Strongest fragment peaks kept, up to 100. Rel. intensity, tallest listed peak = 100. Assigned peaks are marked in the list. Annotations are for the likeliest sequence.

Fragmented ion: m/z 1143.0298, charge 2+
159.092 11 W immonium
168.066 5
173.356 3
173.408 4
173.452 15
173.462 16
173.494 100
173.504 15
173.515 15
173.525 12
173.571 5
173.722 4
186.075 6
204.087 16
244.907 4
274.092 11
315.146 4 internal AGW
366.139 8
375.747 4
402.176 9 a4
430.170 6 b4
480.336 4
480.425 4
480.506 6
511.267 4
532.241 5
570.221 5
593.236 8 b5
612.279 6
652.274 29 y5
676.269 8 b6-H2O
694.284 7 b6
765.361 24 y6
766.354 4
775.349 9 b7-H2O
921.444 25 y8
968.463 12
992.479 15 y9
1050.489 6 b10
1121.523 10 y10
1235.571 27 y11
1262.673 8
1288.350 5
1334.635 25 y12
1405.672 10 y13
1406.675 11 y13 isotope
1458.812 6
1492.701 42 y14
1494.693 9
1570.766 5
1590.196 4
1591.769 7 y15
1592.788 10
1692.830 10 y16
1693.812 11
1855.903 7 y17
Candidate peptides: {"DAGWYTVSAVNEAGVITC[Carboxymethyl]NTR": "99%"}
Mods: carboxymethylation on C18 | Precursor neutral mass: 2284.045 Da | Residues the ladder does not order: D1-W4, G14-V15, T17-R21

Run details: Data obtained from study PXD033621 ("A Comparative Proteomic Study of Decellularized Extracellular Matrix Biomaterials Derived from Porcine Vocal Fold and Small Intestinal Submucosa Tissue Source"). The sample is from Sus scrofa. Recorded for this sample: material: vocal fold; treatment: native (not decellularized). Enzymatic digestion was performed using trypsin. Acquisition was done on Orbitrap Fusion.